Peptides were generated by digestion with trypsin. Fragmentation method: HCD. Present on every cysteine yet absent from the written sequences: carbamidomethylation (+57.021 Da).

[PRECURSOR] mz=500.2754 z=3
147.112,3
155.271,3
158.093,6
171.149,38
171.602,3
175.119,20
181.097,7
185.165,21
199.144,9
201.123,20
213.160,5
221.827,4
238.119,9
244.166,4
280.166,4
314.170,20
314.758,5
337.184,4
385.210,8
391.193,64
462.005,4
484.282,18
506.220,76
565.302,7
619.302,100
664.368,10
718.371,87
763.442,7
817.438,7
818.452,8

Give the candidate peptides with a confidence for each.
{"VVDLGPTVVLDSER": "99%"}

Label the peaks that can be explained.
y_1-NH3: 158.093
a_2: 171.149
y_1: 175.119
internal VL-CO: 185.165
b_2: 199.144
internal TV: 201.123
internal VL: 213.160
b_3: 314.170
internal VDLG: 385.210
y_3: 391.193
y_4: 506.220
y_5: 619.302
b_7-H2O: 664.368
y_6: 718.371
y_7: 817.438